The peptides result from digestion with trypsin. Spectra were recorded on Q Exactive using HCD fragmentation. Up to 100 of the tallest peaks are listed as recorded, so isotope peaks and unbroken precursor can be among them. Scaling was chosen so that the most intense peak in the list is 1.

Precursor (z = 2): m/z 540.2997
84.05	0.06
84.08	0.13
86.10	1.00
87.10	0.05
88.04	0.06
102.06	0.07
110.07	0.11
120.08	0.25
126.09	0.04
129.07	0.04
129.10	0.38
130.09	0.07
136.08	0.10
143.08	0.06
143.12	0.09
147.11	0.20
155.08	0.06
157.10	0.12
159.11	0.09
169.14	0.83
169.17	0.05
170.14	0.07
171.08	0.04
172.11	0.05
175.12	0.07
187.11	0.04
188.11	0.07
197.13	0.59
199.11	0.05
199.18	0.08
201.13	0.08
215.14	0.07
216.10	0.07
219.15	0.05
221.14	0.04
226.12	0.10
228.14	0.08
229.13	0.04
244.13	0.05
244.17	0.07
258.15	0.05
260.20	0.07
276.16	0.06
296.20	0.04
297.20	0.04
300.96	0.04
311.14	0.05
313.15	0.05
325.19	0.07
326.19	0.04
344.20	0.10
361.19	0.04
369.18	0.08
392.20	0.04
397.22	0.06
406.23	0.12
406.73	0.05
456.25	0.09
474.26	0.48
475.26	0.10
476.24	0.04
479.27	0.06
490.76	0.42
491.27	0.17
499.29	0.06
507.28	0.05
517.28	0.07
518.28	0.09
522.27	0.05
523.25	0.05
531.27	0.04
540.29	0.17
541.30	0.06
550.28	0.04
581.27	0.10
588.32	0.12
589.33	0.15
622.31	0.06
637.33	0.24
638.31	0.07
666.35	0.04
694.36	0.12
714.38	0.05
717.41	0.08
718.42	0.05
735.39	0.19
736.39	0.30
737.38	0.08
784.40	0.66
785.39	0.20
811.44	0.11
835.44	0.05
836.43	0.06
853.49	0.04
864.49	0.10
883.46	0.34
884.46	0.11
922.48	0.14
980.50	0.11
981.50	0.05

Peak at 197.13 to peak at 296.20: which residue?
Delta = 99.07; match: valine (V) (residue mass 99.07).

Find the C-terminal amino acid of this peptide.
K, that is, lysine.

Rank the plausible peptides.
#1 VPVFYPTEK: secure, 99%

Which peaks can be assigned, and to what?
mz,ion
147.11,y1
276.16,y2
474.26,y4
637.33,y5
784.40,y6
883.46,y7
490.76,y8 2+
197.13,b2
296.20,b3
129.10,y1-H2O
130.09,y1-NH3
258.15,y2-H2O
456.25,y4-H2O
588.32,b5-H2O
169.14,a2
84.05,immonium E-H2O
84.08,immonium K-NH3
102.06,immonium E
120.08,immonium F
136.08,immonium Y
170.14,a2 isotope
884.46,y7 isotope

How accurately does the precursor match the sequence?
The calculated m/z is 540.2922, so the error is +13.8 ppm.